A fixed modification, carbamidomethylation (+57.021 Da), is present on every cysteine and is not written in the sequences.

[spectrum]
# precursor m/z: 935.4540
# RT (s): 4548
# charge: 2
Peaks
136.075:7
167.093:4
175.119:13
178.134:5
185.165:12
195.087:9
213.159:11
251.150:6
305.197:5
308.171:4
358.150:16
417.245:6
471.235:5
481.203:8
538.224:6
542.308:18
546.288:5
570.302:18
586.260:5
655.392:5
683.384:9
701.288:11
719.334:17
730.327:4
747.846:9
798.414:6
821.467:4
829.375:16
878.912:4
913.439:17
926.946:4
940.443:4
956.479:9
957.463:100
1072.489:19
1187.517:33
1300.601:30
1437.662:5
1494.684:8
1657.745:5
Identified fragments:
y1 +R: 175.119
y3 +IE: 417.245
y4 +E: 546.288
y8: 957.463
y9 +D: 1072.489
y10 +D: 1187.517
y11 +L: 1300.601
y12 +H: 1437.662
y12^2: 719.334
y13 +G: 1494.684
y13^2: 747.846
y14 +Y: 1657.745
y14^2: 829.375
y15^2 +V: 878.912
b2 +IV: 213.159
b5 +YGH: 570.302
b6 +L: 683.384
b7 +D: 798.414
b8 +D: 913.439
y8-NH3: 940.443
a2: 185.165
a5: 542.308
a6: 655.392
precursor-NH3^2: 926.946
GH-CO internal: 167.093
GH internal: 195.087
HL internal: 251.150
GHL internal: 308.171
YGH internal: 358.150
YGHL internal: 471.235
HLDD internal: 481.203
imm. Y: 136.075
Potential peptides:
1) IVYGHLDDPAN[+0.9840]QEIER [0.50]
2) IVYGHLDDPANQ[+0.9840]EIER [0.45]
Species: Mus musculus
Measured neutral mass: 1868.893 Da

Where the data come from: The material is from Mus musculus. Sample details: genotype: wild type. Protease: trypsin. Fragmentation: HCD; instrument: Q Exactive Plus.